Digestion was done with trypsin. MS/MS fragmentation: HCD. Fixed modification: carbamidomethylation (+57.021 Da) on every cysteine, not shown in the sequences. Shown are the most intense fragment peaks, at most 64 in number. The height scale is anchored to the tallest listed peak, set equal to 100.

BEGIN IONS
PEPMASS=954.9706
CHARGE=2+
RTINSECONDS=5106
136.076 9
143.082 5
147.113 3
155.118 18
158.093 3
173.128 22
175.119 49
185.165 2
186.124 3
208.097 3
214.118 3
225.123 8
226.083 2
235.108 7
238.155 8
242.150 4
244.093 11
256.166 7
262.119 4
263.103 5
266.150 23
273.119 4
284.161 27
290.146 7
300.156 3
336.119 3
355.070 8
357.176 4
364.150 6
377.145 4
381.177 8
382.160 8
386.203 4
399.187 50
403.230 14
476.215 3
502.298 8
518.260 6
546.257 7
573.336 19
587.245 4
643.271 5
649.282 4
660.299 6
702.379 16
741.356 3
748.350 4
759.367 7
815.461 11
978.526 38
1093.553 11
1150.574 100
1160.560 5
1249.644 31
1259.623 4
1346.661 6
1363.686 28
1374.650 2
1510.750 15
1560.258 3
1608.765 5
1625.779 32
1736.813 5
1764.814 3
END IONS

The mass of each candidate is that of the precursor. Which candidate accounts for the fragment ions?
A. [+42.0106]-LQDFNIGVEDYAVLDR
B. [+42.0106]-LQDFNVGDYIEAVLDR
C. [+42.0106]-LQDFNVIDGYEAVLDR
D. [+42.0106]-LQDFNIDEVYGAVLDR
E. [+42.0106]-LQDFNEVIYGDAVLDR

Chosen: B ([+42.0106]-LQDFNVGDYIEAVLDR). Matched b and y fragment ions: 13 for A, 19 for B, 16 for C, 13 for D and 13 for E.

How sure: 99%
Assignments: imm Y at 136.076, y1-NH3 at 158.093, y1 at 175.119, int. NV-CO at 186.124, int. NV at 214.118, int. DF-CO at 235.108, int. QD at 244.093, a2 at 256.166, int. FN at 262.119, int. DF at 263.103, b2-H2O at 266.150, y2-NH3 at 273.119, b2 at 284.161, y2 at 290.146, int. EAV at 300.156, int. GDY at 336.119, int. DFN at 377.145, b3-H2O at 381.177, b3-NH3 at 382.160, y3-NH3 at 386.203, b3 at 399.187, y3 at 403.230, int. DFNV at 476.215, y4 at 502.298, a4 at 518.260, b4 at 546.257, y5 at 573.336, b5-NH3 at 643.271, b5 at 660.299, y6 at 702.379, b6-H2O at 741.356, b6 at 759.367, y7 at 815.461, y8 at 978.526, y9 at 1093.553, y10 at 1150.574, y11 at 1249.644, y12-NH3 at 1346.661, y12 at 1363.686, y13 at 1510.750, y14-NH3 at 1608.765, y14 at 1625.779, y15-NH3 at 1736.813